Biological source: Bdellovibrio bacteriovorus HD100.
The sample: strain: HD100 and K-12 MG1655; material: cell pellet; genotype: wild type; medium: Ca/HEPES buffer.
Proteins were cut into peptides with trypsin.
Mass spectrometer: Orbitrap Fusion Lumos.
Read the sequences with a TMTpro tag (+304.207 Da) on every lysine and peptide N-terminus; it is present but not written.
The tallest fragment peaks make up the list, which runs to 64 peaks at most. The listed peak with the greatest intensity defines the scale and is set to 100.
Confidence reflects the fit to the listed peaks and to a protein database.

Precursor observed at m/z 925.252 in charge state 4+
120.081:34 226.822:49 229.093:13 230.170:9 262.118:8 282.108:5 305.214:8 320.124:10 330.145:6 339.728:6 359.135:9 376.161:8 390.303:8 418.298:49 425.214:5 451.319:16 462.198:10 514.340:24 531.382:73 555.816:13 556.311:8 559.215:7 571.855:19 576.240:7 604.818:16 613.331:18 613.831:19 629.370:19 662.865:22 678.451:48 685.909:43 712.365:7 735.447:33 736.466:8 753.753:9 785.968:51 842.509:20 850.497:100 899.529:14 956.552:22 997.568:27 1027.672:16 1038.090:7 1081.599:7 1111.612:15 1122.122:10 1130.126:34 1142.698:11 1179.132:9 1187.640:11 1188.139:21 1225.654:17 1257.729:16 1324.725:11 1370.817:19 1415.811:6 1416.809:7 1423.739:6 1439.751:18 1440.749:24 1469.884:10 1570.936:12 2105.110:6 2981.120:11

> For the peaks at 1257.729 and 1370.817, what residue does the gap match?
Here the gap is 113.088, a match for leucine or isoleucine (L/I) with its residue mass of 113.084.

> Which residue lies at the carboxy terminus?
Lysine, symbol K.

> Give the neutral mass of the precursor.
Result 3696.979 Da; calc: (m/z − 1.00728) × 4.

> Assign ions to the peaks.
451.319 y1; 1027.672 y4; 514.340 y4(2+); 1142.698 y5; 571.855 y5(2+); 1257.729 y6; 629.370 y6(2+); 1370.817 y7; 685.909 y7(2+); 1469.884 y8; 735.447 y8(2+); 1570.936 y9; 785.968 y9(2+); 842.509 y10(2+); 899.529 y11(2+); 956.552 y12(2+); 1038.090 y13(2+); 1081.599 y14(2+); 1130.126 y15(2+); 753.753 y15(3+); 1187.640 y16(2+); 418.298 b1; 531.382 b2; 678.451 b3; 850.497 b5; 997.568 b6; 1111.612 b7; 1225.654 b8; 1324.725 b9; 1439.751 b10; 1179.132 y16-NH3(2+); 390.303 a1; 229.093 internal NN; 262.118 internal FN; 320.124 internal FGD; 376.161 internal FNN; 462.198 internal PSYN; 576.240 internal PSYNN; 120.081 immonium F; 305.214 intact tag; 1188.139 y16(2+) 13C; 1440.749 b10 13C

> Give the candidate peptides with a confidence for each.
ILFGDFNNVDPSYNNLTVLDDSGKK - confident

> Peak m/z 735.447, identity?
The ion at m/z 735.447 is y8(2+), corresponding to the last 8 residues (VLDDSGKK), charge 2+.

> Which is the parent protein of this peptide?
Prepilin-type N-terminal cleavage/methylation domain-containing protein (Bd2210, Q6ML13), residues 58 to 82.